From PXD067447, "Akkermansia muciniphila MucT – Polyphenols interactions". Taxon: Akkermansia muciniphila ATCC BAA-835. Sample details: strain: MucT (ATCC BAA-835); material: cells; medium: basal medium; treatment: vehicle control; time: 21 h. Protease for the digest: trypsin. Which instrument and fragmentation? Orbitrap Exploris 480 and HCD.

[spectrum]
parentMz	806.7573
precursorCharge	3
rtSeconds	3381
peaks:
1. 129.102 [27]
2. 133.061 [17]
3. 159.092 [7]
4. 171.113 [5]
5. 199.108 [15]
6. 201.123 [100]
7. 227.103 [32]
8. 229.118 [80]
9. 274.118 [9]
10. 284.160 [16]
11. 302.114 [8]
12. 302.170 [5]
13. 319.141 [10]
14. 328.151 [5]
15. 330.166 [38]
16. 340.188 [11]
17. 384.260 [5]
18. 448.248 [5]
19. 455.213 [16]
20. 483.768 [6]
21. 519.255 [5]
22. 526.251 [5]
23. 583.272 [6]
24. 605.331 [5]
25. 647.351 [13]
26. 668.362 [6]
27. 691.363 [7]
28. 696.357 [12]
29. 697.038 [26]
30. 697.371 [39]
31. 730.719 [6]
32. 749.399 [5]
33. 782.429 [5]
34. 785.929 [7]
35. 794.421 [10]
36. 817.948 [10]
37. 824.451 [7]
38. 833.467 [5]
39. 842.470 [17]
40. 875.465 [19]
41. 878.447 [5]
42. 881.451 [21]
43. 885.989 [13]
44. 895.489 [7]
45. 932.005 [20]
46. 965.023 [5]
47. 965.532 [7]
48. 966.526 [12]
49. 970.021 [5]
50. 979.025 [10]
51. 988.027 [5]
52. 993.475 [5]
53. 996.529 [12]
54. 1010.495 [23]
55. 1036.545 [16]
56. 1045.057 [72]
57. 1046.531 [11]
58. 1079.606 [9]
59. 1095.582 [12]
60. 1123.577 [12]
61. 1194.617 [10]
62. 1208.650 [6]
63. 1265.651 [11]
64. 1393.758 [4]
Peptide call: DLTPEIDAGLKAAIESFKLSWN
Reliability: 99%
Also possible: -
Explained intensity: 77% | Protein match: ATP synthase subunit alpha (atpA, B2UNX6) | Residues: 489-510 | Protein's organism: Akkermansia muciniphila | Order not shown by the fragments: D1-L2, G9-L10, L19-S20
Explained peaks: 133.061 y1, 159.092 imm(W), 171.113 int(GL), 199.108 int(TP), 201.123 a2, 227.103 int(PE), 229.118 b2, 274.118 int(SW), 302.114 y2-NH3, 302.170 a3, 319.141 y2, 328.151 int(TPE), 330.166 b3, 340.188 int(PEI), 384.260 int(LKAA), 455.213 int(PEID), 519.255 y4, 526.251 int(PEIDA), 583.272 int(PEIDAG), 647.351 y5, 697.038 y19 3+, 697.371 y12 2+, 730.719 y20 3+, 782.429 y14 2+, 794.421 y6, 817.948 y15 2+, 875.465 y16 2+, 881.451 y7, 932.005 y17 2+, 993.475 y8-NH3, 996.529 y18 2+, 1010.495 y8, 1036.545 y19-NH3 2+, 1045.057 y19 2+, 1095.582 y20 2+, 1123.577 y9, 1194.617 y10, 1265.651 y11, 1393.758 y12